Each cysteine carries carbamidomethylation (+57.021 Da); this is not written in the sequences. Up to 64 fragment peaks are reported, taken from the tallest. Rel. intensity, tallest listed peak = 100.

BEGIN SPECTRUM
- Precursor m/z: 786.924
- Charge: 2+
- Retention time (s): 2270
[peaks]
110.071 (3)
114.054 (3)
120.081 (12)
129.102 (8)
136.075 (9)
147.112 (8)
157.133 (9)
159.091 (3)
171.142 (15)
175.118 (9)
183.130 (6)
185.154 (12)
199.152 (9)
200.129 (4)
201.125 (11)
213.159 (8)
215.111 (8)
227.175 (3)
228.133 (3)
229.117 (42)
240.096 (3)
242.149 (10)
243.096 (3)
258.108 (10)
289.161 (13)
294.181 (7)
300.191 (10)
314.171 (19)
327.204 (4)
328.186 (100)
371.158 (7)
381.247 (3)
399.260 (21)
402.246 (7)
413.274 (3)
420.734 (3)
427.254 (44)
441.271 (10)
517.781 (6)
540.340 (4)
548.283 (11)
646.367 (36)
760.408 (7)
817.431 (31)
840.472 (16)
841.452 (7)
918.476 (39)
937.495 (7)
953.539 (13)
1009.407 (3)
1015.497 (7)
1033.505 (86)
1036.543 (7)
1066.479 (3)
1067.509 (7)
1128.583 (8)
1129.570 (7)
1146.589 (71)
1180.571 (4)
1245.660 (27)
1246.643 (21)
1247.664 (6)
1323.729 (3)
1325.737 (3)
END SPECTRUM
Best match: IDVVIDTGNPFLNR (prob. 99%)
Modifications: none
Elemental formula: C70H113N19O22
Matched intensity: 69%
Bonds covered: 11 of 13
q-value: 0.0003
Neutral mass: 1571.833 Da
Peak assignments:
immonium F: 120.081
y1: 175.118
a2: 201.125
internal VI: 213.159
internal LN: 228.133
b2: 229.117
y2: 289.161
a3: 300.191
internal DVV: 314.171
b3: 328.186
a4: 399.260
y3: 402.246
b4: 427.254
b5: 540.340
y5: 646.367
y6: 760.408
y7: 817.431
y8: 918.476
y9-H2O: 1015.497
y9: 1033.505
y10-H2O: 1128.583
y10-NH3: 1129.570
y10: 1146.589
y11: 1245.660

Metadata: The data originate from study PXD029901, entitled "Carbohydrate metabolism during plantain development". Species of origin: Musa AAB Group. Recorded for this sample: material: fruit pulp; extract: phenol extraction, ammonium acetate precipitation, tryptic digest. Protease: trypsin. Spectra from Q Exactive.